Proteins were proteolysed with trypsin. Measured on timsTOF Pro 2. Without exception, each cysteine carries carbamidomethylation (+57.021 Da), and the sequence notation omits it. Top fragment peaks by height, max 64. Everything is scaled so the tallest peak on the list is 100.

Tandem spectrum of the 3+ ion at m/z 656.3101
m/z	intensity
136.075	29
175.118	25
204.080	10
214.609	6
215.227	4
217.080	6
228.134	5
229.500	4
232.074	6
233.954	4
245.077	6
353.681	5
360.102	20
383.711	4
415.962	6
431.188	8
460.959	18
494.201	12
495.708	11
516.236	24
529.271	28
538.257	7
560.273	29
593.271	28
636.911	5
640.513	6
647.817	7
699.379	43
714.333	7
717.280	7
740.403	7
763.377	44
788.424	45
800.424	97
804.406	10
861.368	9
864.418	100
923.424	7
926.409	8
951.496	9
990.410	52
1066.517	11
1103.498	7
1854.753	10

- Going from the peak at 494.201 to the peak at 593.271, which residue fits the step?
  That is a gap of 99.070, so it matches valine (V) (residue mass 99.068).

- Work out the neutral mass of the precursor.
  Take the m/z, subtract 1.00728, multiply what remains by 3, and you get 1965.908 Da.

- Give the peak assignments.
  175.118 [y1] | 494.201 [y4] | 593.271 [y5] | 353.681 [y6^2] | 763.377 [y7] | 864.418 [y8] | 232.074 [b2] | 516.236 [b4] | 714.333 [b6] | 861.368 [b7] | 431.188 [b7^2] | 990.410 [b8] | 495.708 [b8^2] | 1103.498 [b9] | 529.271 [y5-CH4SO] | 699.379 [y7-CH4SO] | 800.424 [y8-CH4SO] | 926.409 [b8-CH4SO] | 204.080 [a2]

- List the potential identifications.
  CAQRPTM[Oxidation]EITGLVM[Oxidation]GDR (0.99)